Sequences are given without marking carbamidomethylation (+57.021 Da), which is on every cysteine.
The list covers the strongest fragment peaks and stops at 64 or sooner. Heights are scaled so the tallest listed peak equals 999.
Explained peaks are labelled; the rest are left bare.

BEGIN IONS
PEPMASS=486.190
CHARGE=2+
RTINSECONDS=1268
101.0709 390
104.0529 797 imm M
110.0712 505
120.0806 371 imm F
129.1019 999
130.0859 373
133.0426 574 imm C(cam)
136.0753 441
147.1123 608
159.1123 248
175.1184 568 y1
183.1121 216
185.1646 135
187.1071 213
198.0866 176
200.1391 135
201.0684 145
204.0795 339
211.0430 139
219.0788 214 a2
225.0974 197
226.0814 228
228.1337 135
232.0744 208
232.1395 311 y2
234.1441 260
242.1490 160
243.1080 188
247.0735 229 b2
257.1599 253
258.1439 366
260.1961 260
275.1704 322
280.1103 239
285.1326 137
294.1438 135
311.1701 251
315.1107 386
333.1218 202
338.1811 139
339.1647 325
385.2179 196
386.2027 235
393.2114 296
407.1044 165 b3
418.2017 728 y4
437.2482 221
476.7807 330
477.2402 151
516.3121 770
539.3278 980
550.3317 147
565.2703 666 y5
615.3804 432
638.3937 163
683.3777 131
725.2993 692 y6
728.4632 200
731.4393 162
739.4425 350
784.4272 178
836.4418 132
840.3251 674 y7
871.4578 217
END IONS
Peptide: MDCFGEGR (confidence 0.99)
Formula: C38H58N12O14S2 | Explained intensity: 29% | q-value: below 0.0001 | From protein: Protein disulfide-isomerase (LOC116299976, A0A6P8I7L6) | Protein positions: 694-701 | Observed mass: 970.365 Da

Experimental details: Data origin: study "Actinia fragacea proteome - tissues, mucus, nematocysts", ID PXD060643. The sample was taken from Actinia fragacea. Sample conditions: material: nematocysts; extract: SDT buffer protein extract, trypsin digest. Protein cleavage by trypsin. The instrument was Q Exactive HF.